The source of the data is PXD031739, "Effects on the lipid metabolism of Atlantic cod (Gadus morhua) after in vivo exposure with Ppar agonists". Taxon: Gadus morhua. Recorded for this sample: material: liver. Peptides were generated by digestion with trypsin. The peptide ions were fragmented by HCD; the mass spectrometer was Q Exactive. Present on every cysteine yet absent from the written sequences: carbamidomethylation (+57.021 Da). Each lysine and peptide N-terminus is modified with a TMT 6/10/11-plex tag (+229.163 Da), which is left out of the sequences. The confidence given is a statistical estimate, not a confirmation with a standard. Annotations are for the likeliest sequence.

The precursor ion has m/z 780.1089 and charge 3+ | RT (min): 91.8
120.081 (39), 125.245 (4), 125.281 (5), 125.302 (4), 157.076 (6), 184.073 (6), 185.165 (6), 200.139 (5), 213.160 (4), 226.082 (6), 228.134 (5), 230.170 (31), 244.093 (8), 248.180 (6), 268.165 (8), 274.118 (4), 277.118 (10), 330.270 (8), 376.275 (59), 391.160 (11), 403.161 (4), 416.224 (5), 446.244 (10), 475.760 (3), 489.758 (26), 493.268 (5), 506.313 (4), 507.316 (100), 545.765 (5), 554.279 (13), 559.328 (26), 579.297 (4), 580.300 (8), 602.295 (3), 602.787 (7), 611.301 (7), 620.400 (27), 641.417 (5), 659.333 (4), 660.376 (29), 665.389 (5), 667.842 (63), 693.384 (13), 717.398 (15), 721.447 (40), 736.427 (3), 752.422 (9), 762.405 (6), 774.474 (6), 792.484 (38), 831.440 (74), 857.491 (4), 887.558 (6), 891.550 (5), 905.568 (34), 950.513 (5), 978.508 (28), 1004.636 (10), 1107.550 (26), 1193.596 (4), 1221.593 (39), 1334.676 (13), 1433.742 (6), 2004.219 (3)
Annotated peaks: 120.081 Imm-F, 185.165 internal-LV-CO, 200.139 internal-NL-CO, 213.160 internal-LV, 226.082 internal-EN-H2O, 228.134 internal-NL, 230.170 whole tag, 244.093 internal-EN, 277.118 internal-FE, 376.275 y1, 391.160 internal-NFE, 446.244 b2, 507.316 y2, 559.328 b3, 620.400 y3, 660.376 b4, 717.398 b5, 721.447 y4, 774.474 y5-H2O, 792.484 y5, 831.440 b6, 887.558 y6-H2O, 905.568 y6, 950.513 a7, 978.508 b7, 1004.636 y7, 1107.550 b8, 1193.596 a9, 1221.593 b9, 1334.676 b10, 1433.742 b11
Putative peptide: SELTGNFENLVIATLMK (99%)
Modified residues: only the fixed ones | Precursor mass error: +1.2 ppm | Share of listed intensity explained: 73% | Cleavages seen: 15 of 16 | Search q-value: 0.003 | Organism: Gadus morhua | Stretches of unproven order: S1-E2